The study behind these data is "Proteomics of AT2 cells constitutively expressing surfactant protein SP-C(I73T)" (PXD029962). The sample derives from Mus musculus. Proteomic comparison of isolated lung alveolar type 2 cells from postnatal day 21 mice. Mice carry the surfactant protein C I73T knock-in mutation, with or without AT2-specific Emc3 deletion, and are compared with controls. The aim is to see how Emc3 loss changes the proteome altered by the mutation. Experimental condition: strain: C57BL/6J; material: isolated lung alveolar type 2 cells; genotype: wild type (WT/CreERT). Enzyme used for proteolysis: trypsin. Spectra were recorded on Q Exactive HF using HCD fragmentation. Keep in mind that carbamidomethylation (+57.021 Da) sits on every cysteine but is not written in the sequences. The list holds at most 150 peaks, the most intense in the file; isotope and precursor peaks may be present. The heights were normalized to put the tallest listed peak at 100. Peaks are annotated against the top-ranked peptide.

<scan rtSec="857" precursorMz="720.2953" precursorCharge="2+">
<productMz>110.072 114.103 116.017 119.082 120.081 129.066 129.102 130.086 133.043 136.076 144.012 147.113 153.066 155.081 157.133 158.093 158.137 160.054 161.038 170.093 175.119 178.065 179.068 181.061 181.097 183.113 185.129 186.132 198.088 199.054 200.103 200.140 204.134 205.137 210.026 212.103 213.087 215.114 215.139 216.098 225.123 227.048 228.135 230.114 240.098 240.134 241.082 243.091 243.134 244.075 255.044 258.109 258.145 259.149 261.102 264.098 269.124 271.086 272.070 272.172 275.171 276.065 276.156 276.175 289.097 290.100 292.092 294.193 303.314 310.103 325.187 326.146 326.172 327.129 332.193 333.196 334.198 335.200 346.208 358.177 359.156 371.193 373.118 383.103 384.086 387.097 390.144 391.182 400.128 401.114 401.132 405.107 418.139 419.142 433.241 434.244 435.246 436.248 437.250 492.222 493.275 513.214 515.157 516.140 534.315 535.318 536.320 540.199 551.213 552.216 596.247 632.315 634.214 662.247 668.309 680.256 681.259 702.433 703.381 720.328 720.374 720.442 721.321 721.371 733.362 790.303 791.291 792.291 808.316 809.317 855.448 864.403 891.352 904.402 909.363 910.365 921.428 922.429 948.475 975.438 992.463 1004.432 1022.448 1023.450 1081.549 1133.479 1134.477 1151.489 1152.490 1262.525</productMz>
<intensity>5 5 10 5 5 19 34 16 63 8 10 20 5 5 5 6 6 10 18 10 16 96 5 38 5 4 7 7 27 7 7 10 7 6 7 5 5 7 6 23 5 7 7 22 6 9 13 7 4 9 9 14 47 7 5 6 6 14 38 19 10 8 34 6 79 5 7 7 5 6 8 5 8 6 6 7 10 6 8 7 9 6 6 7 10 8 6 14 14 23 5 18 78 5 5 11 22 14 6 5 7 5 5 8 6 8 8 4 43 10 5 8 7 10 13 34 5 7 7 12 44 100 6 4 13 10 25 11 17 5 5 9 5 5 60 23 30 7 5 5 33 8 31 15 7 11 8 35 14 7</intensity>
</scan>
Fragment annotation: 147.11 y1; 276.16 y2; 391.18 y3; 551.21 y4; 680.26 y5; 808.32 y6; 909.36 y7; 1022.45 y8; 1151.49 y9; 289.10 b2; 418.14 b3; 129.10 y1-H2O; 130.09 y1-NH3; 258.15 y2-H2O; 662.25 y5-H2O; 790.30 y6-H2O; 791.29 y6-NH3; 891.35 y7-H2O; 1004.43 y8-H2O; 1133.48 y9-H2O; 1262.53 y10-NH3; 271.09 b2-H2O; 272.07 b2-NH3; 400.13 b3-H2O; 401.11 b3-NH3; 513.21 b4-H2O; 133.04 a1; 261.10 a2; 390.14 a3; 212.10 int TQ-H2O; 215.14 int LT; 225.12 int EL-H2O; 230.11 int TQ; 240.10 int QE-H2O; 243.13 int EL; 258.11 int QE; 276.07 int CD; 359.16 int TQE; 371.19 int QEL; 387.10 int ECD-H2O; 405.11 int ECD; 259.15 y2-H2O iso1; 290.10 b2 iso1; 401.13 b3-H2O iso1; 419.14 b3 iso1; 552.22 y4 iso1; 681.26 y5 iso1; 792.29 y6-NH3 iso1; 809.32 y6 iso1; 910.37 y7 iso1; 1023.45 y8 iso1; 1134.48 y9-H2O iso1; 1152.49 y9 iso1
Peptide: CQELTQECDEK
Est. probability: 0.99
Elemental formula: C55H90N16O25S2; Monoisotopic mass: 1438.5704 Da; Error: +3.9 ppm; Intensity explained: 48%; Bonds covered: 9 of 10; From protein: Intraflagellar transport protein 81 homolog (Ift81, O35594); Location: 518-528; Species: Mus musculus; Observed mass: 1438.576 Da